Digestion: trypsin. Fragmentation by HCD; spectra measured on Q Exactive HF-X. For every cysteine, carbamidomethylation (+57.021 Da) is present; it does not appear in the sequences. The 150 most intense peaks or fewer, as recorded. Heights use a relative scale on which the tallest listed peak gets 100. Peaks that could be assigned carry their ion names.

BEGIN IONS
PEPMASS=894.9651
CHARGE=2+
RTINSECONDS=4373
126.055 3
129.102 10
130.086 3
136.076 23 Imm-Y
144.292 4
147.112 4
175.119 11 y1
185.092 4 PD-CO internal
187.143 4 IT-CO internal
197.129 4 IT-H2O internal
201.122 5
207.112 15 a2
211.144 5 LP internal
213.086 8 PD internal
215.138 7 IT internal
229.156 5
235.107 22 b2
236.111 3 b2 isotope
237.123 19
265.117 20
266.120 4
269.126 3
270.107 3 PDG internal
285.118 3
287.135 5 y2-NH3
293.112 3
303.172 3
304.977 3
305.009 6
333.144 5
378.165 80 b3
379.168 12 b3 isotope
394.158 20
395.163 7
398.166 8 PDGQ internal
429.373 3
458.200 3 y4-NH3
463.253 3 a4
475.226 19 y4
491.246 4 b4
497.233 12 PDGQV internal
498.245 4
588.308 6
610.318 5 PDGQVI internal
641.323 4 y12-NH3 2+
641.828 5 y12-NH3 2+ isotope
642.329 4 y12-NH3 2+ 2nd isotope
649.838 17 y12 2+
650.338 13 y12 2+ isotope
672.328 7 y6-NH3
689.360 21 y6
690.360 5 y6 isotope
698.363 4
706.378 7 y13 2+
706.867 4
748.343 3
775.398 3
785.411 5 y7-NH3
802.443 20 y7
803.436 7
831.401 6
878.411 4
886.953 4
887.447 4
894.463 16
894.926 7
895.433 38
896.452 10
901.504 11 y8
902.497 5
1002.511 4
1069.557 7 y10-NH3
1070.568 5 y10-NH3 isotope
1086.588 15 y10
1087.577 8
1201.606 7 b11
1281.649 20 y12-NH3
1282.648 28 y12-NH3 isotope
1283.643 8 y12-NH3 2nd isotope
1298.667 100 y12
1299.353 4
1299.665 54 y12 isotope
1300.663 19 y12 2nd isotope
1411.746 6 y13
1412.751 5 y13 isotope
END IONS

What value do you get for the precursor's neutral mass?
Take the m/z, subtract 1.00728, multiply what remains by 2, and you get 1787.916 Da.

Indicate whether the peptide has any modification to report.
Yes. Modification entry: methylation on E3.

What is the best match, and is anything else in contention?
  AYE[+14.0157]LPDGQVITIGNER (highly likely, 90%)

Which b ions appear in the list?
b2, b3, b4 and b11.

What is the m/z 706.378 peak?
The peak at m/z 706.378 belongs to y13 2+, i.e. the last 13 residues (LPDGQVITIGNER), charge 2+.